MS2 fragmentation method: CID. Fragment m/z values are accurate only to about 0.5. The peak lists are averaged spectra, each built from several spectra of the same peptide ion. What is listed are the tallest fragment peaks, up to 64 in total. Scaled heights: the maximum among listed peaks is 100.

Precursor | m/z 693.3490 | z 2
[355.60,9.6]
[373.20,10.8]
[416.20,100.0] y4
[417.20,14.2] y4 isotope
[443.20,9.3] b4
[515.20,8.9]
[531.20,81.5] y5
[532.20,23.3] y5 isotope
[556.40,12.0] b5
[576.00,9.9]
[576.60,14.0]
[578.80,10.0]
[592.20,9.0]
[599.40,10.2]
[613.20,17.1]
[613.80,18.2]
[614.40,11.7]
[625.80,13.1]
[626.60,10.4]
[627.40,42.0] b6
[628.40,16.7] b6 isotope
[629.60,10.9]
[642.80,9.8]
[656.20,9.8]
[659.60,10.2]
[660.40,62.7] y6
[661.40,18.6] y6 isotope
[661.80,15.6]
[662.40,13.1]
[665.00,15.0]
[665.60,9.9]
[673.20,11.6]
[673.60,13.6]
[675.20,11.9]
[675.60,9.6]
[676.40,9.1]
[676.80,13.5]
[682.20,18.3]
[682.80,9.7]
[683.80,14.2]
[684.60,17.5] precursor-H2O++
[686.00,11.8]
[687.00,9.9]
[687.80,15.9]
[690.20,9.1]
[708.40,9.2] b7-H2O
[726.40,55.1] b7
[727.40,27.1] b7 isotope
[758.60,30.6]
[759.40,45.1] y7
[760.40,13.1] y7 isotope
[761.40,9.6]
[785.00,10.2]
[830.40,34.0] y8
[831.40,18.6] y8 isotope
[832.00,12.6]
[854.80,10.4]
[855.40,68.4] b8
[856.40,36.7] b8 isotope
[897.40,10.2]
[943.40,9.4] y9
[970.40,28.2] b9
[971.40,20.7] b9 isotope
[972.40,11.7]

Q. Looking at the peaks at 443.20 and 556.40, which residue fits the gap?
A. The gap equals 113.20 and corresponds to leucine or isoleucine (L/I), which has a residue mass of 113.08.

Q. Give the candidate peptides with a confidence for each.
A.
- AIEELAVEDPGSR (almost certain, 99%)